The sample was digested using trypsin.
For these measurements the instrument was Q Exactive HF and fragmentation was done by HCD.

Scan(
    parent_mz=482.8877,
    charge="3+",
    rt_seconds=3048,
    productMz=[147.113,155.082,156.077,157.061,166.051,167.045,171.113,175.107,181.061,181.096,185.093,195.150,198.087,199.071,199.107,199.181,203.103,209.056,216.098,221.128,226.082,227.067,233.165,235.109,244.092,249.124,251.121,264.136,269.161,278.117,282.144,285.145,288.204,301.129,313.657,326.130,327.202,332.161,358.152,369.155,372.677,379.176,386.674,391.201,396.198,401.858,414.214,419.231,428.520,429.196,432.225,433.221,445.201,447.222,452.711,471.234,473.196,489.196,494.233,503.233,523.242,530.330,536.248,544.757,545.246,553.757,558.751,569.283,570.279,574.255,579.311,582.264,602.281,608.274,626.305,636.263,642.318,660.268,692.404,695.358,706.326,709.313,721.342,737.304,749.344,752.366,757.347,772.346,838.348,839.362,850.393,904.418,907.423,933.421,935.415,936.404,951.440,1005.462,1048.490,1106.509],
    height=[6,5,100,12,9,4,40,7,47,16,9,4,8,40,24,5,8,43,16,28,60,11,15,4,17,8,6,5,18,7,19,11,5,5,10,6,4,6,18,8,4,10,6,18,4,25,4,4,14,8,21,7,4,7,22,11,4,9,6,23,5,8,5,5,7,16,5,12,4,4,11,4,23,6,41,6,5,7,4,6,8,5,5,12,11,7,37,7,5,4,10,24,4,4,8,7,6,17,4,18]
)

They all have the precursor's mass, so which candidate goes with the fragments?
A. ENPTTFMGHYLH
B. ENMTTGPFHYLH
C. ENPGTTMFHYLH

(A)
b and y ions that find a matching peak: 17 for A, 7 for B and 9 for C.

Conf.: confident
Annotated peaks: {"y1": 156.077, "y2": 269.161, "y3": 432.225, "y4": 569.283, "y4++": 285.145, "y5": 626.305, "y5++": 313.657, "y6": 757.347, "y6++": 379.176, "y7": 904.418, "y7++": 452.711, "y8": 1005.462, "y8++": 503.233, "y9": 1106.509, "y9++": 553.757, "y10++": 602.281, "y10+++": 401.858, "b2": 244.092, "y3-H2O": 414.214, "y8-H2O++": 494.233, "y9-H2O++": 544.757, "b2-H2O": 226.082, "b2-NH3": 227.067, "a2": 216.098, "int PT-CO": 171.113, "int TT-CO": 175.107, "int PT-H2O": 181.096, "int TT-H2O": 185.093, "int PT": 199.107, "int TT": 203.103, "int TF-CO": 221.128, "int TF": 249.124, "int HY": 301.129, "int MGH": 326.130, "int GHY": 358.152, "int PTTF": 447.222, "int GHYL": 471.234, "int FMGH": 473.196}